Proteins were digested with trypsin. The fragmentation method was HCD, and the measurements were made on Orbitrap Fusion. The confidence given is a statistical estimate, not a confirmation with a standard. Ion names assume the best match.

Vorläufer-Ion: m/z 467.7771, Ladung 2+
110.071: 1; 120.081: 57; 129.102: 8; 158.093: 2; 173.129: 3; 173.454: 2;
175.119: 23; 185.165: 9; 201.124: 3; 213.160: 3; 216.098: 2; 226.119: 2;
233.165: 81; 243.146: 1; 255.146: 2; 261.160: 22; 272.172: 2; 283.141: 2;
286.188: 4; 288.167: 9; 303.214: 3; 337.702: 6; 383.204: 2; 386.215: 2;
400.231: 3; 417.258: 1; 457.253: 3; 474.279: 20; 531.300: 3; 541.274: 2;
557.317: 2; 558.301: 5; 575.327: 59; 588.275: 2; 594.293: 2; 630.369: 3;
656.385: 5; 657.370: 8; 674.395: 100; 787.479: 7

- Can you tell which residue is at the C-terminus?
  Arginine, symbol R.

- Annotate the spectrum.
  y1 +R (175.119); y2 +K (303.214); y3 +N (417.258); y4 +G (474.279); y5 +T (575.327); y5^2 (288.167); y6 +V (674.395); y6^2 (337.702); y7 +I (787.479); b2 +FI (261.160); y1-NH3 (158.093); y2-NH3 (286.188); y3-NH3 (400.231); y4-NH3 (457.253); y5-H2O (557.317); y5-NH3 (558.301); y6-H2O (656.385); y6-NH3 (657.370); a2 (233.165); internal-VT-CO (173.129); internal-IV-CO (185.165); internal-VT (201.124); internal-IV (213.160); internal-NK (243.146); immonium F (120.081)

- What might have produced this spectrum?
  FIVTGNKR
Confidence: confident, 99%
Other contenders: -

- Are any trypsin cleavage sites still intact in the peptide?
  1 found, after K7.

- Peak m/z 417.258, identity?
  m/z 417.258 is y3: the last 3 residues (NKR), charge 1+.